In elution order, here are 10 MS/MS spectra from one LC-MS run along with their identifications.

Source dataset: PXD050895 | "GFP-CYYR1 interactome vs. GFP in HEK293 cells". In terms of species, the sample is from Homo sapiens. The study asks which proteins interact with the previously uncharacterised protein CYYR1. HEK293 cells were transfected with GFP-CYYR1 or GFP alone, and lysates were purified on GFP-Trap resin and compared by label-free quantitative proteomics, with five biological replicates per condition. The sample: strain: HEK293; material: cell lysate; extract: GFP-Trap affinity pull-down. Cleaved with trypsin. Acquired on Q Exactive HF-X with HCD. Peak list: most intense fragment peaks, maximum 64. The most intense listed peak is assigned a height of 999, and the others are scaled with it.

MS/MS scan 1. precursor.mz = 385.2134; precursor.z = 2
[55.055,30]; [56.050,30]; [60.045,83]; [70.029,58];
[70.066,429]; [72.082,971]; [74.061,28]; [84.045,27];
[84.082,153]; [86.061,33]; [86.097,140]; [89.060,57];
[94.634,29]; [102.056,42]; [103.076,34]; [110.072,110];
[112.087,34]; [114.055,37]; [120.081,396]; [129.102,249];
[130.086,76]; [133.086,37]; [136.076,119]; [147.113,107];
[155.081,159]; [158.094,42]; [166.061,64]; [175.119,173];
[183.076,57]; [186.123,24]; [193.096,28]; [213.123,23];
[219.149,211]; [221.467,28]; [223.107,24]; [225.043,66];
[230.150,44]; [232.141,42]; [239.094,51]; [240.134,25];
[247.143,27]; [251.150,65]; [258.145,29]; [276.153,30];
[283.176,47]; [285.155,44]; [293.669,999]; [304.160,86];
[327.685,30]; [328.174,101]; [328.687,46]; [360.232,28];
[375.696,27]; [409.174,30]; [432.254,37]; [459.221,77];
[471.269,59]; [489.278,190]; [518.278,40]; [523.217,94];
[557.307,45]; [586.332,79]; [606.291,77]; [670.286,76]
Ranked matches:
1. (+42.01)-AVSHSVK (0.85)
Modifications: acetylation on the N-terminus | Protein: U7 snRNA-associated Sm-like protein LSm10 (LSM10, Q969L4) | Taxon: Homo sapiens | Neutral mass: 768.412 Da
Annotated peaks: 147.113 is y_1+, 557.307 is y_5+, 328.687 is y_6++, 114.055 is b_1+, 213.123 is b_2+, 129.102 is y_1-H2O+, 130.086 is y_1-NH3+, 86.061 is a_1+, 60.045 is imm S, 72.082 is imm V, 84.082 is imm K-NH3, 110.072 is imm H

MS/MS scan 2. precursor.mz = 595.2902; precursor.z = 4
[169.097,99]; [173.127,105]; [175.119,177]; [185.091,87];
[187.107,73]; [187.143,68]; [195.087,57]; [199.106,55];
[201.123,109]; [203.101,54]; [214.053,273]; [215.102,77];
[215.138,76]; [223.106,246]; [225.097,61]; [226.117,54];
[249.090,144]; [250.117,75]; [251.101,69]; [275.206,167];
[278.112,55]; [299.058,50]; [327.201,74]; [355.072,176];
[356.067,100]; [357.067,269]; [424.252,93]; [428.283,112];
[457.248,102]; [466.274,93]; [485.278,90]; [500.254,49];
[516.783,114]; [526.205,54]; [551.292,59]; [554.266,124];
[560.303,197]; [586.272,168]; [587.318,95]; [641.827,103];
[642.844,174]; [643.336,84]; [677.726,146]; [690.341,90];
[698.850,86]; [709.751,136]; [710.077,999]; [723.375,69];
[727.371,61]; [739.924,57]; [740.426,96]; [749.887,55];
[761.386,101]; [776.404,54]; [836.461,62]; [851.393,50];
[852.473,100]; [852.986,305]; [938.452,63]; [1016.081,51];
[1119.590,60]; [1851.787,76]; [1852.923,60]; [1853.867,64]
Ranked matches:
1. VDTTLSDSYNYSGTENLKDKK (0.90)
Modifications: none | Protein: Zinc finger FYVE domain-containing protein 16 (ZFYVE16, Q7Z3T8) | Taxon: Homo sapiens | Neutral mass: 2377.132 Da
Annotated peaks: 275.206 is y_2+, 516.783 is y_9++, 1119.590 is y_10+, 560.303 is y_10++, 641.827 is y_11++, 698.850 is y_12++, 215.102 is b_2+, 551.292 is y_10-H2O++, 690.341 is y_12-NH3++, 187.107 is a_2+

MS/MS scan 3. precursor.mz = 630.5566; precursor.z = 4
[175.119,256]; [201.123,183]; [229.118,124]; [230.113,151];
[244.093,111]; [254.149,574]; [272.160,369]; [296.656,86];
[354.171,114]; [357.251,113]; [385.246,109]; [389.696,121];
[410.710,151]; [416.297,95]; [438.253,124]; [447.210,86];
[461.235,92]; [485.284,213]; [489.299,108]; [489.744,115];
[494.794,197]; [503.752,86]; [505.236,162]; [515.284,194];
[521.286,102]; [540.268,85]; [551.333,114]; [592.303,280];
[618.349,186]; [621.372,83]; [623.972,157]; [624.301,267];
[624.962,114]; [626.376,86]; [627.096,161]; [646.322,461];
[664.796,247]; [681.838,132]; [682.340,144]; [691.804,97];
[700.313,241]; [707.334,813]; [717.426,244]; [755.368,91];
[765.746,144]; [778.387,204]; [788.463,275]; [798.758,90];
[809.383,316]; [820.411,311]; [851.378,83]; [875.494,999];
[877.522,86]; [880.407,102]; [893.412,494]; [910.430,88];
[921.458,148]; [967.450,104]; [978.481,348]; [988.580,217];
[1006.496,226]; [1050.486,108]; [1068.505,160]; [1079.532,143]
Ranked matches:
1. HGKELGGESNFGDALLDAGESMKR with an M+1 precursor (0.90)
Modifications: none | Neutral mass: 2518.197 Da (M+1 peak)
Annotated peaks: 175.119 is y_1+, 521.286 is y_4+, 778.387 is y_7+, 389.696 is y_7++, 893.412 is y_8+, 447.210 is y_8++, 1006.496 is y_9+, 503.752 is y_9++, 681.838 is y_13++, 755.368 is y_14++, 505.236 is b_10++, 664.796 is b_13++, 700.313 is b_14++, 691.804 is b_14-NH3++, 244.093 is GGE internal, 682.340 is y_13++ 13C
Probable co-eluting peptide: KGTDIMYTGTLDCWRK/3 at m/z 629.97, with 515.284 is b_5+, 592.303 is y_4+, 646.322 is b_6+, 809.383 is b_7+, 820.411 is y_6+, 910.430 is b_8+, 921.458 is y_7+, 967.450 is b_9+, 978.481 is y_8+, 1068.505 is b_10+, 1079.532 is y_9+

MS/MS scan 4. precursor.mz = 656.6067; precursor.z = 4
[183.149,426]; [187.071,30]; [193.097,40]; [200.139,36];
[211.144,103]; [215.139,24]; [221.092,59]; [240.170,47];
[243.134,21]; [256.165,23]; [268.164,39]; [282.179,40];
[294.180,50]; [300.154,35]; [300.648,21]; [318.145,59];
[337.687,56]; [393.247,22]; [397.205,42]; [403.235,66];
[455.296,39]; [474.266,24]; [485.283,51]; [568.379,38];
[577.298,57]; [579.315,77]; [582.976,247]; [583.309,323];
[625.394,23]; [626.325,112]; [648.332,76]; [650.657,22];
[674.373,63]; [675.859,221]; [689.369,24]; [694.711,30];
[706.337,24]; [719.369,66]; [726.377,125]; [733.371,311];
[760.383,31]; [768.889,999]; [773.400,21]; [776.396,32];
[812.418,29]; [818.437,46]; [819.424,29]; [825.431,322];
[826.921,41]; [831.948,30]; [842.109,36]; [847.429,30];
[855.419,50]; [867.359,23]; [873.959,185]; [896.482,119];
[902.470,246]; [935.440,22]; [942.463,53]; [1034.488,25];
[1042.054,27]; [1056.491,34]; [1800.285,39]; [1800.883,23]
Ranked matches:
1. VAELEPLKEQLRGAQELAASSQQK (0.90)
Modifications: none | Protein: Calcium-binding and coiled-coil domain-containing protein 1 (CALCOCO1, Q9P1Z2) | Taxon: Homo sapiens | Neutral mass: 2622.398 Da
Annotated peaks: 403.235 is y_3+, 577.298 is y_5+, 648.332 is y_6+, 719.369 is y_7+, 694.711 is y_19+++, 818.437 is y_22+++, 842.109 is y_23+++, 300.154 is b_3+, 831.948 is b_15++, 896.482 is b_16++

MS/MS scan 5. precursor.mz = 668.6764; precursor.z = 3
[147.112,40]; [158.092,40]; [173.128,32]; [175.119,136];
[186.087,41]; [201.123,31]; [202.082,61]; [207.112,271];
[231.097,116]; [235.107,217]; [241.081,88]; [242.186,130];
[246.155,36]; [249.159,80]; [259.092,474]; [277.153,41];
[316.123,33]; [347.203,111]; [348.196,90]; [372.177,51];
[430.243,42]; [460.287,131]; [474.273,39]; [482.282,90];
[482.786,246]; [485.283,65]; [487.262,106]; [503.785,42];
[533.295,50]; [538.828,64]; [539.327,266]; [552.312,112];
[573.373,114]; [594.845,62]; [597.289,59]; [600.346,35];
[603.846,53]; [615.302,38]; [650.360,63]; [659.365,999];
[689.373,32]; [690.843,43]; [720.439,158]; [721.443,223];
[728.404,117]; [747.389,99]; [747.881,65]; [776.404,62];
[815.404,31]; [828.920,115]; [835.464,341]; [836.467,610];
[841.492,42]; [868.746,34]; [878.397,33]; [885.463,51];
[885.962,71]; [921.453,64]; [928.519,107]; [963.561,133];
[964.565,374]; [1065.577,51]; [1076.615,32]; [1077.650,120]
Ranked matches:
1. AYLYLDEAHSIGALGPTGR (0.99)
Modifications: none | Protein: Serine palmitoyltransferase 2 (SPTLC2, O15270) | Taxon: Homo sapiens | Neutral mass: 2003.007 Da
Annotated peaks: 175.119 is y_1+, 430.243 is y_4+, 487.262 is y_5+, 600.346 is y_6+, 728.404 is y_8+, 841.492 is y_9+, 928.519 is y_10+, 1065.577 is y_11+, 533.295 is y_11++, 690.843 is y_14++, 747.389 is y_15++, 828.920 is y_16++, 885.463 is y_17++, 235.107 is b_2+, 348.196 is b_3+, 158.092 is y_1-NH3+, 207.112 is a_2+, 885.962 is y_17++ 13C

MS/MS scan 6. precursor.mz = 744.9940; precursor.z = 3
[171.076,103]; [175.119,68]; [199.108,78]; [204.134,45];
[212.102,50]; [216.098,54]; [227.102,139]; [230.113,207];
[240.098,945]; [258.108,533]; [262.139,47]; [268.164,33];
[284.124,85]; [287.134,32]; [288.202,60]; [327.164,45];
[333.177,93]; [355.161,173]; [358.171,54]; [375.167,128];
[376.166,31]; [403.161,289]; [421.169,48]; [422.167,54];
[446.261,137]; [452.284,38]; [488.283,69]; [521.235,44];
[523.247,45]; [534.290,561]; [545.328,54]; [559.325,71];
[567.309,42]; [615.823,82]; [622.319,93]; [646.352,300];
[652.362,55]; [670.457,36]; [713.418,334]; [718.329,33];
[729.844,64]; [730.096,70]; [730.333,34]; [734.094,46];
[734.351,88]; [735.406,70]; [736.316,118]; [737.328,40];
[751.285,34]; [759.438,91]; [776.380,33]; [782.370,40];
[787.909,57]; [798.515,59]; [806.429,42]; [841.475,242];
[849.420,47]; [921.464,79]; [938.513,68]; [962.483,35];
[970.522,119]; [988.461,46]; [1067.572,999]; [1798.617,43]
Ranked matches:
1. TGGAYGEDLGADYNLSQVCDGK (0.90)
Modifications: none | Protein: Fatty acid synthase (FASN, P49327) | Taxon: Homo sapiens | Neutral mass: 2231.960 Da
Annotated peaks: 204.134 is y_2+, 422.167 is y_4+, 521.235 is y_5+, 736.316 is y_7+, 849.420 is y_8+, 216.098 is b_3+, 287.134 is b_4+, 751.285 is b_8+

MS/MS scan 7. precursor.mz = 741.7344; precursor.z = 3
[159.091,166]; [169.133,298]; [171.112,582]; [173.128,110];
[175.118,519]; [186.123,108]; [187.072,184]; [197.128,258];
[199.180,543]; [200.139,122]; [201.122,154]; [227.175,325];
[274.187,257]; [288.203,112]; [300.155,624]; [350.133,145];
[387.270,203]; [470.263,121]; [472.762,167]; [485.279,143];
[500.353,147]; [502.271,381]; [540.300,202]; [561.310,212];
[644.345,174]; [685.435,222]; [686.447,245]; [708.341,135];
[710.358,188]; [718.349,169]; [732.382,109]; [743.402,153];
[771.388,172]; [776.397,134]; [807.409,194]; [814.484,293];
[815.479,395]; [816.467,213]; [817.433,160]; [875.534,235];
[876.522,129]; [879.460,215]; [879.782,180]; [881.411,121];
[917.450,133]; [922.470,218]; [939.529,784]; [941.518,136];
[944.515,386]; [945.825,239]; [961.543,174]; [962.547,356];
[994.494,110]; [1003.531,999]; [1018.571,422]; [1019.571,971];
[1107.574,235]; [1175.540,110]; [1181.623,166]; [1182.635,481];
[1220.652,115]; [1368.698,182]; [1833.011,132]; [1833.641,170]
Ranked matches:
1. ILGKEFQQYLPVVM(+15.99)GPLM(+15.99)K (0.90)
Modifications: oxidation on M14 and oxidation on M18 | Protein: Importin-5 (IPO5, O00410) | Taxon: Homo sapiens | Neutral mass: 2222.181 Da
Annotated peaks: 561.310 is y_5+, 708.341 is y_6+, 807.409 is y_7+, 1003.531 is y_9+, 502.271 is y_9++, 227.175 is b_2+, 816.467 is b_7+, 944.515 is b_8+, 472.762 is b_8++, 1107.574 is b_9+, 1220.652 is b_10+, 644.345 is y_6-CH4SO+, 939.529 is y_9-CH4SO+, 199.180 is a_2+

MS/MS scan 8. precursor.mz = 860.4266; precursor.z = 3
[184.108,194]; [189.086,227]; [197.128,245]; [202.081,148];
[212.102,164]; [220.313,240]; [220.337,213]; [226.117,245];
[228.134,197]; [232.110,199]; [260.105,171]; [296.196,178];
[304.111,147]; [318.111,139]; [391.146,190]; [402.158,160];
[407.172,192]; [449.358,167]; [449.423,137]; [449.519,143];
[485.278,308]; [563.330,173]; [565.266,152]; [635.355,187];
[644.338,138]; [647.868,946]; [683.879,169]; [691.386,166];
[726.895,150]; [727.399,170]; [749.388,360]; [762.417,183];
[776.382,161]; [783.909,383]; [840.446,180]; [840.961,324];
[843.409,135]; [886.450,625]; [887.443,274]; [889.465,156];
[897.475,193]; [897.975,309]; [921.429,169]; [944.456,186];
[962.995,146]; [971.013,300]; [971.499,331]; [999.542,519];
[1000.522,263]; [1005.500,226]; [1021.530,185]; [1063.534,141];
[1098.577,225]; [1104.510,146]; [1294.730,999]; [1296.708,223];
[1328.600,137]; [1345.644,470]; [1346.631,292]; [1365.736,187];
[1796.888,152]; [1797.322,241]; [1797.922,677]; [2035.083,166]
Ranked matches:
1. TSDSM(+15.99)TFNLNSAPVVLHQEFLGR (0.99)
Modifications: oxidation on M5 | Protein: All trans-polyprenyl-diphosphate synthase PDSS2 (PDSS2, Q86YH6) | Taxon: Homo sapiens | Neutral mass: 2578.258 Da
Annotated peaks: 749.388 is y_6+, 886.450 is y_7+, 999.542 is y_8+, 1098.577 is y_9+, 1294.730 is y_11+, 647.868 is y_11++, 1365.736 is y_12+, 726.895 is y_13++, 783.909 is y_14++, 840.446 is y_15++, 897.475 is y_16++, 971.013 is y_17++, 1021.530 is y_18++, 189.086 is b_2+, 304.111 is b_3+, 391.146 is b_4+, 296.196 is PVV internal, 727.399 is y_13++ 13C, 897.975 is y_16++ 13C

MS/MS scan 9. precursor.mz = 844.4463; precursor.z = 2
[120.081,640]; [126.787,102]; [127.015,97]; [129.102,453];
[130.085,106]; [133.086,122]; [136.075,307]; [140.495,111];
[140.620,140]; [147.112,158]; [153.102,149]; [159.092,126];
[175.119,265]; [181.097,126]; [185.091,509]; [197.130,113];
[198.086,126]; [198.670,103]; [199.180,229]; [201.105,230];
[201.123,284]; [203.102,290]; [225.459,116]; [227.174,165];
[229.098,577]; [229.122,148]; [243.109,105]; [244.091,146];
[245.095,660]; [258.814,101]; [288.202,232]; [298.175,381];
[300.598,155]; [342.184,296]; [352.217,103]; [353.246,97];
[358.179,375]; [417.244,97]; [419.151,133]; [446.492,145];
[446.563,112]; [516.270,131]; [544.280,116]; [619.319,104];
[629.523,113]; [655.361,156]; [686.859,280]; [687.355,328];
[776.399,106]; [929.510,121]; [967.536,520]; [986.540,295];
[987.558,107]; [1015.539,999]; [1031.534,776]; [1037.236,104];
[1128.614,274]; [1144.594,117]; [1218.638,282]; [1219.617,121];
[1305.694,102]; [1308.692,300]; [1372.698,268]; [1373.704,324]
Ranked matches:
1. TTLPM(+15.99)LPWLMAEIR (0.85)
2. TTLPMLPWLM(+15.99)AEIR (0.15)
The doubt is over which residue is modified.
Modifications: oxidation on M5 | Protein: TBC1 domain family member 4 (TBC1D4, O60343) | Taxon: Homo sapiens | Neutral mass: 1686.878 Da
Annotated peaks (top candidate): 175.119 is y_1+, 288.202 is y_2+, 417.244 is y_3+, 619.319 is y_5+, 1015.539 is y_8+, 1128.614 is y_9+, 1372.698 is y_11+, 686.859 is y_11++, 203.102 is b_2+, 185.091 is b_2-H2O+, 298.175 is b_3-H2O+, 358.179 is LPM(+15.99) internal, 159.092 is imm W, 687.355 is y_11++ 13C, 1373.704 is y_11+ 13C

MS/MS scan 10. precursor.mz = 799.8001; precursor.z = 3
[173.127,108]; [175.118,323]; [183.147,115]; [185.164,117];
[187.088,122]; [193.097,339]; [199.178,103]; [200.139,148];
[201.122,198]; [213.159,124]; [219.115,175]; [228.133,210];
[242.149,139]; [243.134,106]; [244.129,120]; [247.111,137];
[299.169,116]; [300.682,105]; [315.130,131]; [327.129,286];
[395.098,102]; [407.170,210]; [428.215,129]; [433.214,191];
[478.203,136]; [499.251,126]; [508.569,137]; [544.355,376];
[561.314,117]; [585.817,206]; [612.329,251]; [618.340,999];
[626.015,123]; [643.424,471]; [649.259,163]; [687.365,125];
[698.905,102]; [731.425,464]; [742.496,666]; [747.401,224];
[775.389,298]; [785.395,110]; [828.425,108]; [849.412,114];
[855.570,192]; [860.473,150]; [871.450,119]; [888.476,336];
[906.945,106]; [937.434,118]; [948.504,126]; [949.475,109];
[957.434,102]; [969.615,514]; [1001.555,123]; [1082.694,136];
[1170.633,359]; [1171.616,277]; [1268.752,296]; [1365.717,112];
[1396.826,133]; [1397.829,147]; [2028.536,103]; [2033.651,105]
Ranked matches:
1. (+42.01)-VDKNIYIIQGEINIVVGAIKR (0.99)
Modifications: acetylation on the N-terminus | Protein: Golgi-specific brefeldin A-resistance guanine nucleotide exchange factor 1 (GBF1, Q92538) | Taxon: Homo sapiens | Neutral mass: 2396.378 Da
Annotated peaks: 175.118 is y_1+, 544.355 is y_5+, 643.424 is y_6+, 742.496 is y_7+, 855.570 is y_8+, 969.615 is y_9+, 1082.694 is y_10+, 1268.752 is y_12+, 1396.826 is y_13+, 698.905 is y_13++, 499.251 is b_4+, 612.329 is b_5+, 775.389 is b_6+, 888.476 is b_7+, 1001.555 is b_8+, 200.139 is y_3-NH3++, 871.450 is b_7-NH3+, 747.401 is a_6+, 228.133 is VGA internal, 242.149 is GAI internal, 299.169 is IQG internal, 315.130 is QGE internal, 1397.829 is y_13+ 13C